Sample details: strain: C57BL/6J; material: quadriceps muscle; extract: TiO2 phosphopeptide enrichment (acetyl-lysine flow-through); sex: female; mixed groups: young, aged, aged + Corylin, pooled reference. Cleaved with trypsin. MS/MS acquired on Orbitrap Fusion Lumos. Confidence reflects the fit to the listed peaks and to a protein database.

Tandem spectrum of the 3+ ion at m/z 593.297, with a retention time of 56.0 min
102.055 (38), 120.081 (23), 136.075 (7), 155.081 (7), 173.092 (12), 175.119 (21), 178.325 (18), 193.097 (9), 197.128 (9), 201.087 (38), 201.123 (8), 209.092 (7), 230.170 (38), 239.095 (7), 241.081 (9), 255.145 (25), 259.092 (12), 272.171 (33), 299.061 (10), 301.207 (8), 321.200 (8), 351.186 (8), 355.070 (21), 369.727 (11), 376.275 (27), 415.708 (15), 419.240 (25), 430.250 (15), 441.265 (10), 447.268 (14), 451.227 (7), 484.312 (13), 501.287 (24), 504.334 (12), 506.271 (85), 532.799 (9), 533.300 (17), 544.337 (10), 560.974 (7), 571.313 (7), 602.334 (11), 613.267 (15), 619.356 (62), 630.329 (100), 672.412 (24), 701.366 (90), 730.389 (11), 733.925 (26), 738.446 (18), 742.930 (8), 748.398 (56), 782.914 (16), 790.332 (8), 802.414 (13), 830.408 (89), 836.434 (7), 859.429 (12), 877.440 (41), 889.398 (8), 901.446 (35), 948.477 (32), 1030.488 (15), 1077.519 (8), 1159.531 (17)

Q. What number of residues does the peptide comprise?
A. The peptide has 14 residues.

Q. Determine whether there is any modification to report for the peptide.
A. Yes, record a TMT 6/10/11-plex tag on the N-terminus and deamidation on Q6.

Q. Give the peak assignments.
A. y1 +R = 175.12; y2 +P = 272.17; y3 +F = 419.24; y4 +S = 506.27; y5 +L = 619.36; y6 +E = 748.40; y7 +E = 877.44; y8 +A = 948.48; y9 +Q(+0.98) = 1077.52; b1 +(+229.16)-A = 301.21; b2 +E = 430.25; b3 +A = 501.29; b4 +E = 630.33; b5 +A = 701.37; b6 +Q(+0.98) = 830.41; b7 +A = 901.45; b8 +E = 1030.49; b9 +E = 1159.53; y2-NH3 = 255.15; y5-NH3 = 602.33; y6-H2O = 730.39; y7-H2O = 859.43; a6 = 802.41; int. EA-CO = 173.09; int. EA = 201.09; int. LS = 201.12; int. EE-H2O = 241.08; int. EE = 259.09; imm(E) = 102.06; imm(F) = 120.08; cleaved tag = 230.17

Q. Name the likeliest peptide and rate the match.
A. (+229.16)-AEAEAQ(+0.98)AEELSFPR, probability 99%

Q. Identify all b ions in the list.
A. b1, b2, b3, b4, b5, b6, b7, b8 and b9.

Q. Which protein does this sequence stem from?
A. Pyruvate carboxylase, mitochondrial (Pc, Q05920), residues 929 to 942; the same sequence is also encoded elsewhere (other genes: 1).

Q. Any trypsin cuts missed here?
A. It has none.